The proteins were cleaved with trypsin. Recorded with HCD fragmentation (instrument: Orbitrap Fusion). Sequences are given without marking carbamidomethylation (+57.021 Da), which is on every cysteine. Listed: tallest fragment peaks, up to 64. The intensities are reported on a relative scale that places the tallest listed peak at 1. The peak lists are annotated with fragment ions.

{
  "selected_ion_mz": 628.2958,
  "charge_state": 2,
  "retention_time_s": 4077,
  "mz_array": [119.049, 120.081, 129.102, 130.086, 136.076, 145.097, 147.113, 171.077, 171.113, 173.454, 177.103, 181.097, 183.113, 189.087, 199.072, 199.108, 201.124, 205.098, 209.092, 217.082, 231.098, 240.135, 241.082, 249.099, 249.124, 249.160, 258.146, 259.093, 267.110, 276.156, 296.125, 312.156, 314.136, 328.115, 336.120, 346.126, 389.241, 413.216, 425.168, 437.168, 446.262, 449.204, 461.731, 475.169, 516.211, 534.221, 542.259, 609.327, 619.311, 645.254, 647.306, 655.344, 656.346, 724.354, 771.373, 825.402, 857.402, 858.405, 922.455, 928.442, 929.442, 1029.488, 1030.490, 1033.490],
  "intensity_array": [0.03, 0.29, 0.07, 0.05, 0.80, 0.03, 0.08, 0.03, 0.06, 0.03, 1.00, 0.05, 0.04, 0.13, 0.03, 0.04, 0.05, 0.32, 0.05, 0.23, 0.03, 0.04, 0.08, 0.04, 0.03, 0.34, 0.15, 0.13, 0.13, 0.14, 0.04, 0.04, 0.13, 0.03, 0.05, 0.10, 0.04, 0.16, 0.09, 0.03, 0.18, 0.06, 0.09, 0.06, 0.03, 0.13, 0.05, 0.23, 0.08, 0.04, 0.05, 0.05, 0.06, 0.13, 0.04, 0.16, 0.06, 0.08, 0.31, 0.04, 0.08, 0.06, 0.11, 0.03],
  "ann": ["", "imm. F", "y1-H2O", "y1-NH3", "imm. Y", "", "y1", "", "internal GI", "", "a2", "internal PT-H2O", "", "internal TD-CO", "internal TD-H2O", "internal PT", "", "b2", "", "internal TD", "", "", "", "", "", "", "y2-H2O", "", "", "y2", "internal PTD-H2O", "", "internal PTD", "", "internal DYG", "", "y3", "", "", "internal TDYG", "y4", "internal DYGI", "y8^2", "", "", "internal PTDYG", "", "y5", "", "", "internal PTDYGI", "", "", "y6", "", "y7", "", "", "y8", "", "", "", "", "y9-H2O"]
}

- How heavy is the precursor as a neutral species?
  1254.577 Da, which is the difference m/z − 1.00728 multiplied by 2.

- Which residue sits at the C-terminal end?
  K, lysine.

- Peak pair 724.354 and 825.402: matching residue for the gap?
  The distance between the peaks is 101.048, which fits the residue mass of threonine (T), 101.048.

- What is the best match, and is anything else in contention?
  GFEPTDYGIEK (confident)
Probable second peptide in the scan: YLSEEEVTASDLEHEK [z=3] - 413.22 y3; 542.26 y4; 655.34 y5; 857.40 y7; 928.44 y8; 1029.49 y9